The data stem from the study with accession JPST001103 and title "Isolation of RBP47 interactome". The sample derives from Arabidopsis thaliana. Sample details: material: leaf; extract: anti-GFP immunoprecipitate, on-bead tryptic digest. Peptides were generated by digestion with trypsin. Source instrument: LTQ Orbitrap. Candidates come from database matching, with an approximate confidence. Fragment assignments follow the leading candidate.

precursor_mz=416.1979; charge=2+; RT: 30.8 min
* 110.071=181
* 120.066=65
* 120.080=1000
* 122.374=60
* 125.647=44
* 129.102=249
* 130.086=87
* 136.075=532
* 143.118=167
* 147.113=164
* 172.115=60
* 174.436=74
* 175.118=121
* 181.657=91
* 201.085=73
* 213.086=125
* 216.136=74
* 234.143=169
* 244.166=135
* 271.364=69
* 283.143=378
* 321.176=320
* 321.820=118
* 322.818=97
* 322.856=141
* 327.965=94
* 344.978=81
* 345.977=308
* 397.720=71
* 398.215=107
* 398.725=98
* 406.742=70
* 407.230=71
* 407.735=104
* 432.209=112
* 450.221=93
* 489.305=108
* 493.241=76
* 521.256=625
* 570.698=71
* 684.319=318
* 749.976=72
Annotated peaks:
  147.113 y1 +K
  234.143 y2 +S
  321.176 y3 +S
  450.221 y4 +E
  521.256 y5 +A
  684.319 y6 +Y
  129.102 y1-H2O
  130.086 y1-NH3
  216.136 y2-H2O
  432.209 y4-H2O
  283.143 a2
  201.085 int AE
  120.080 imm F
  136.075 imm Y
Rank 1: FYAESSK, probability 99%
Modifications: none; Elemental formula: C38H54N8O13; Precursor mass error: +0.3 ppm; Cleavages seen: 6 of 6; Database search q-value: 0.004; Stretches of unproven order: none